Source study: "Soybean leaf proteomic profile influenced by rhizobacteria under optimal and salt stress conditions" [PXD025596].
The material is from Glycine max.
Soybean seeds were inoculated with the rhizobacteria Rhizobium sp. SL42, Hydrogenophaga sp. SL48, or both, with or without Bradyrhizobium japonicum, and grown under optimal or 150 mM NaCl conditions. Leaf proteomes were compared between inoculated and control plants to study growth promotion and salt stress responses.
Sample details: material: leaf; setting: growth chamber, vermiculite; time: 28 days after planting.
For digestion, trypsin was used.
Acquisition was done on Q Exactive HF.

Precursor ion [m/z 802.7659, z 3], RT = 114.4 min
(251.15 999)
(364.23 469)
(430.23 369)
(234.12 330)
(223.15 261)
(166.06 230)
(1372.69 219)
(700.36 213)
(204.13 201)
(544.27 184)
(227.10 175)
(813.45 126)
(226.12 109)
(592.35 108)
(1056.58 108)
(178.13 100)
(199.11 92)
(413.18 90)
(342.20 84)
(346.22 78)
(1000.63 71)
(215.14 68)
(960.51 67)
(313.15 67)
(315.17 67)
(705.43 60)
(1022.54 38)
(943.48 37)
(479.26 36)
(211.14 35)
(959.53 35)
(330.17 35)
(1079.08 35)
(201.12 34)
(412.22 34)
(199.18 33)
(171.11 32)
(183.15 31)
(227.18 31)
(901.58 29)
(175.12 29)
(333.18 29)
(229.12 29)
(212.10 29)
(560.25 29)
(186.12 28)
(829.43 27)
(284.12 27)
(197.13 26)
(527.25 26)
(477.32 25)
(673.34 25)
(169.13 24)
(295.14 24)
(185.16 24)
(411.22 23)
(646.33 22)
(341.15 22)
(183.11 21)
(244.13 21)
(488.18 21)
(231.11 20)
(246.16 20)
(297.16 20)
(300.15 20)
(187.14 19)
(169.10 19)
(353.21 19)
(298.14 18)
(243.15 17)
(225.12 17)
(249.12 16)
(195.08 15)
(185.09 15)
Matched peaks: 171.11 (internal-LG), 183.11 (internal-LS-H2O), 186.12 (y2-H2O), 199.11 (internal-PE-CO), 199.18 (internal-LI-CO), 201.12 (internal-LS), 204.13 (y2), 212.10 (internal-NP), 223.15 (a2), 227.10 (internal-PE), 227.18 (internal-LI), 229.12 (internal-ID), 243.15 (internal-NK), 251.15 (b2), 284.12 (internal-PEG), 315.17 (y3-H2O), 333.18 (y3), 341.15 (internal-NPE), 342.20 (internal-LID), 346.22 (b3-H2O), 353.21 (b6²⁺), 364.23 (b3), 412.22 (y4-H2O), 413.18 (internal-PEW), 430.23 (y4), 477.32 (b4), 479.26 (internal-HLID), 527.25 (y5-NH3), 544.27 (y5), 560.25 (internal-PEWF), 592.35 (b5), 700.36 (y7), 705.43 (b6), 813.45 (y8), 943.48 (y9-NH3), 960.51 (y9), 1372.69 (y12)
Suggested sequence: LHLIDLSNKPEWFLGVNPEGK
Confidence: 0.99
Calculated monoisotopic mass: 2405.2743 Da
Precursor error: +0.6 ppm
Share of listed intensity explained: 71%
Bond coverage: 13 of 20
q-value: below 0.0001